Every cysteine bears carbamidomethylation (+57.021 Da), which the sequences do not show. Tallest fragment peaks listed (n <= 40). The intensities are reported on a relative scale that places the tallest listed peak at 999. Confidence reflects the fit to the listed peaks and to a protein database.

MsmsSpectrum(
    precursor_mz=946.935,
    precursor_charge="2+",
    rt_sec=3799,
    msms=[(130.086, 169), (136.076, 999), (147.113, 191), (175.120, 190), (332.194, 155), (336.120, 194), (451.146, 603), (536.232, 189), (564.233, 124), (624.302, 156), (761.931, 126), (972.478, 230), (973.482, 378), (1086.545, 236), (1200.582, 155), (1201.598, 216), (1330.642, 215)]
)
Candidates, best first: {"YGDDIEDLGKYYENAK": 0.99}
Chemical formula: C84H121N19O31 | Calculated monoisotopic mass: 1891.8476 Da | Intensity explained: 66% | Bonds covered: 8 of 15 | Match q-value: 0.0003 | Stretches of unproven order: Y1-D3, D7-L8, G9-Y11, Y12-E13, N14-A15
Ions assigned:
Y immonium 136.076
b4 451.146
y8 972.478
b3 336.120
y1 147.113
y1-NH3 130.086
y5 624.302
y3 332.194
y10 1200.582
b5 564.233

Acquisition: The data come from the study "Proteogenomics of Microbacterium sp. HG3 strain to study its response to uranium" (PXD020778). Species of origin: Microbacterium sp. Recorded for this sample: strain: HG3. Digestion: trypsin. Instrument: Q Exactive HF.